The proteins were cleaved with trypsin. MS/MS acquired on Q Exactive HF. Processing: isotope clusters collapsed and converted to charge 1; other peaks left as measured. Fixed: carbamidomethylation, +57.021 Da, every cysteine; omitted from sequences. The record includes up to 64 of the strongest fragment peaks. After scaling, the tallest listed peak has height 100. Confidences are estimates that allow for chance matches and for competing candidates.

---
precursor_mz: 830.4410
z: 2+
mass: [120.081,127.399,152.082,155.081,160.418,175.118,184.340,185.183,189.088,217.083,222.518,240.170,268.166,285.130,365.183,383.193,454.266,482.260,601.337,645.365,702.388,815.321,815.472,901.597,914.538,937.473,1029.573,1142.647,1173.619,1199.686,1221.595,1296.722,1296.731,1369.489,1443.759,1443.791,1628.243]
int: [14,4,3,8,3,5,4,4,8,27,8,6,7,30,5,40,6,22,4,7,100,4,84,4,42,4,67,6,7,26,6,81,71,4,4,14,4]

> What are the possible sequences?
SEFPGLDVIGGNVVTR [very strong]

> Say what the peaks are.
120.081 → imm(F)
155.081 → int. PG
175.118 → y1
189.088 → a2
217.083 → b2
268.166 → int. PGL
383.193 → int. PGLD
482.260 → int. PGLDV
645.365 → y6
702.388 → y7
815.472 → y8
914.538 → y9
1029.573 → y10
1142.647 → y11
1199.686 → y12
1296.731 → y13
1443.791 → y14

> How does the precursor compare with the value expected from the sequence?
The error is +2.8 ppm relative to the theoretical m/z of 830.4387.

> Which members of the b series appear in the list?
b2.